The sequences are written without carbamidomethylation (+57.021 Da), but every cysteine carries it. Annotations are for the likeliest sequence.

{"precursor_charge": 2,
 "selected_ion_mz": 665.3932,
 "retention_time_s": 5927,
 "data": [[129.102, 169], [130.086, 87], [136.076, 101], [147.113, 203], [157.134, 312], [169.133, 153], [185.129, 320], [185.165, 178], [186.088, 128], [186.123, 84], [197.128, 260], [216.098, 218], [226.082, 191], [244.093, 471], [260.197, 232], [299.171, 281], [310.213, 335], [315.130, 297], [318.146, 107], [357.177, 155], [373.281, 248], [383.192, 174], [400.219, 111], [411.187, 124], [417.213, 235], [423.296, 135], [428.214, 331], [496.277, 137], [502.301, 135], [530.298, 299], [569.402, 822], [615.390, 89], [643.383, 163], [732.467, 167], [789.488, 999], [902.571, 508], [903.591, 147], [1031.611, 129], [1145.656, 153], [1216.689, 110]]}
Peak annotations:
147.11 → y1
260.20 → y2
373.28 → y3
569.40 → y5
732.47 → y6
789.49 → y7
902.57 → y8
1031.61 → y9
1145.66 → y10
1216.69 → y11
185.13 → b2
299.17 → b3
428.21 → b4
129.10 → y1-H2O
130.09 → y1-NH3
411.19 → b4-NH3
157.13 → a2
400.22 → a4
169.13 → PV-CO internal
186.09 → AN internal
197.13 → PV internal
216.10 → NE-CO internal
226.08 → NE-H2O internal
244.09 → NE internal
310.21 → PVI internal
315.13 → ANE internal
318.15 → GYP internal
357.18 → NEI internal
417.21 → GYPV internal
423.30 → PVIL internal
136.08 → imm(Y)
Putative peptide: IANEIGYPVILK (0.99)
Mods: none | Monoisotopic mass: 1328.7704 Da | Matched intensity: 85% | Bonds covered: 10 of 11 | Observed mass: 1328.772 Da | Order not fixed by the main ion series: P8-V9

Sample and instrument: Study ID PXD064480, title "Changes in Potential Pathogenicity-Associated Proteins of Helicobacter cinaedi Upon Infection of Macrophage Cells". Material from Helicobacter cinaedi CCUG 18818 = ATCC BAA-847 was analysed. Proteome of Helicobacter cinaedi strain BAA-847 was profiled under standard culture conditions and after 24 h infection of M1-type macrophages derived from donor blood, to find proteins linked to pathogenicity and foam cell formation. Conditions of this sample: strain: ATCC BAA-847. Proteins were subjected to digestion with trypsin. The instrument used was Q Exactive HF.